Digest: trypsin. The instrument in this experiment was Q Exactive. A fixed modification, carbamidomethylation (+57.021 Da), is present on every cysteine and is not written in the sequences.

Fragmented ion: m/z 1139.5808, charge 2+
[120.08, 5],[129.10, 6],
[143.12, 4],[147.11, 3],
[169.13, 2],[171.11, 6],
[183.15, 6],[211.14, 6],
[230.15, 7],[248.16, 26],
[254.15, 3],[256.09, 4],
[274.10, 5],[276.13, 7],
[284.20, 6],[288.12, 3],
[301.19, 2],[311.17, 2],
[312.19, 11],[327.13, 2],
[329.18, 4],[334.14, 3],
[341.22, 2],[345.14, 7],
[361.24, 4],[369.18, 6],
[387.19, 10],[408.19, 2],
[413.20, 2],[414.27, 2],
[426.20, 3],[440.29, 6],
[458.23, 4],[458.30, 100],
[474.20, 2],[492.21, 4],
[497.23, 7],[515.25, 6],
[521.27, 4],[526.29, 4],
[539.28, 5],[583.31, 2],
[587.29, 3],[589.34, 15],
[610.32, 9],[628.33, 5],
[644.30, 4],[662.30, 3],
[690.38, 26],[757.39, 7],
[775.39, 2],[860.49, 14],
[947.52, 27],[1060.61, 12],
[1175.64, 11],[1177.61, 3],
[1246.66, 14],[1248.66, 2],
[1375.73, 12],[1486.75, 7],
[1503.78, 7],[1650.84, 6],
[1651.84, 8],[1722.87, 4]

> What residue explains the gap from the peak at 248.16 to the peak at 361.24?
Observed difference: 113.08. Matching residue: leucine or isoleucine (L/I). Residue mass: 113.08.

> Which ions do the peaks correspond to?
y1 (147.11), y2 (248.16), y3 (361.24), y4 (458.30), y5 (589.34), y6 (690.38), y8 (860.49), y9 (947.52), y10 (1060.61), y11 (1175.64), y12 (1246.66), y13 (1375.73), y14 (1503.78), y15 (1650.84), b2 (171.11), b3 (284.20), b4 (341.22), b7 (628.33), y1-H2O (129.10), y2-H2O (230.15), y4-H2O (440.29), y14-NH3 (1486.75), b6-H2O (539.28), b7-H2O (610.32), b8-H2O (757.39), a2 (143.12), int(PI-CO) (183.15), int(PI) (211.14), int(GTD-H2O) (256.09), int(GTD) (274.10), int(FQ) (276.13), int(TDA) (288.12), int(PIT) (312.19), int(DAF) (334.14), int(GTDA) (345.14), int(IGTD) (387.19), immonium F (120.08), y15+i (1651.84)

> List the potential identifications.
GLIGTDAFQEADISGITMPITK
Confidence: secure

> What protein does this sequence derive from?
Acetolactate synthase large subunit IlvB1 (ilvB1, P9WG41), residues 140 to 161.

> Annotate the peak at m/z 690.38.
The ion observed at m/z 690.38 is y6. It represents the last 6 residues (TMPITK), charge 1+.

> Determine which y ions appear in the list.
y1, y2, y3, y4, y5, y6, y8, y9, y10, y11, y12, y13, y14 and y15.